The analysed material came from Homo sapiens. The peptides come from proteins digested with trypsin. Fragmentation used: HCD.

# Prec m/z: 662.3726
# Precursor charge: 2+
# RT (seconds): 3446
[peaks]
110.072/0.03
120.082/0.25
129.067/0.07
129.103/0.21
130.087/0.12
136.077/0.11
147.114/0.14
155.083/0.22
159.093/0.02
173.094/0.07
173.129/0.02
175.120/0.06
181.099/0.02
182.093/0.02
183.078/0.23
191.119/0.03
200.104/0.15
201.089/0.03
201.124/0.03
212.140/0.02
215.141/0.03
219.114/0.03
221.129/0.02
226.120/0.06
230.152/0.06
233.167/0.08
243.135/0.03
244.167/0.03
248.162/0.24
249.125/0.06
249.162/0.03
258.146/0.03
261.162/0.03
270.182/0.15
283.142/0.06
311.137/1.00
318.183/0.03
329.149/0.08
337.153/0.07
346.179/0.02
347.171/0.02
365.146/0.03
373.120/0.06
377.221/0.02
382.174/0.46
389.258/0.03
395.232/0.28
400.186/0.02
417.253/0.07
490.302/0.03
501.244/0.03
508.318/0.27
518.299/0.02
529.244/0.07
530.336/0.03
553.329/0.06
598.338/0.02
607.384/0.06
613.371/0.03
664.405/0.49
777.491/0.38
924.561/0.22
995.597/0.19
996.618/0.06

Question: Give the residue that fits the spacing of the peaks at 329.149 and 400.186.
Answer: The two peaks differ by 71.037; this matches alanine (A), residue mass 71.037.

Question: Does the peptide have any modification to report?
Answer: No, none.

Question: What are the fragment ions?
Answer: 120.082: Imm-F | 129.103: y1-H2O | 130.087: y1-NH3 | 147.114: y1 | 173.094: a2 | 183.078: b2-H2O | 191.119: internal AF-CO | 200.104: internal AQ | 201.089: b2 | 219.114: internal AF | 221.129: internal FT-CO | 230.152: y2-H2O | 233.167: internal FL-CO | 248.162: y2 | 249.125: internal FT | 261.162: internal FL | 270.182: internal LGV | 311.137: b3-H2O | 318.183: internal FLG | 329.149: b3 | 347.171: internal QAF | 377.221: y3-H2O | 382.174: b4-H2O | 395.232: y3 | 400.186: b4 | 417.253: internal FLGV | 490.302: y4-H2O | 508.318: y4 | 529.244: b5-H2O | 553.329: y10-H2O 2+ | 607.384: y5 | 664.405: y6 | 777.491: y7 | 924.561: y8 | 995.597: y9

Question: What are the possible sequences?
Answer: EAQAFLGVLFTK
Confidence: confident, 99%